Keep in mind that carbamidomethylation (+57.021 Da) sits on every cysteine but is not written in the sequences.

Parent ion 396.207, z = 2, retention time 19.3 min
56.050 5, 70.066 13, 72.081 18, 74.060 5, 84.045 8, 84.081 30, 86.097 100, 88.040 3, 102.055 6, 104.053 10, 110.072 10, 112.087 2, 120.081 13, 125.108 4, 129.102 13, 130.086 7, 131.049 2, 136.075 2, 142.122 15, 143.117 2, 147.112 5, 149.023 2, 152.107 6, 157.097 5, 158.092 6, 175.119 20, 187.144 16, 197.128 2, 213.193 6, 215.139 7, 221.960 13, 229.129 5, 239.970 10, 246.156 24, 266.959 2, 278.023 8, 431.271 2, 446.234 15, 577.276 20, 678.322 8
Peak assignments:
ion	m/z
y1	175.119
y2	246.156
y4	446.234
y5	577.276
y6	678.322
b2	215.139
y1-NH3	158.092
y2-NH3	229.129
b2-H2O	197.128
a2	187.144
immonium T	74.060
immonium E-H2O	84.045
immonium L/I	86.097
immonium E	102.055
immonium M	104.053
immonium R-NH3	112.087
Putative IDs: {"LTMAEAR": "confident, 99%"}
Bond coverage: 5 of 6

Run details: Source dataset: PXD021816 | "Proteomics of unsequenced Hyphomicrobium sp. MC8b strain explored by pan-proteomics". The specimen is from Hyphomicrobium sp. MC8b. Conditions of this sample: strain: MC8b; material: cells; medium: mineral minimal medium; time: exponential phase; genome: PRJEB40967. The protease here was trypsin. Instrument: Q Exactive HF.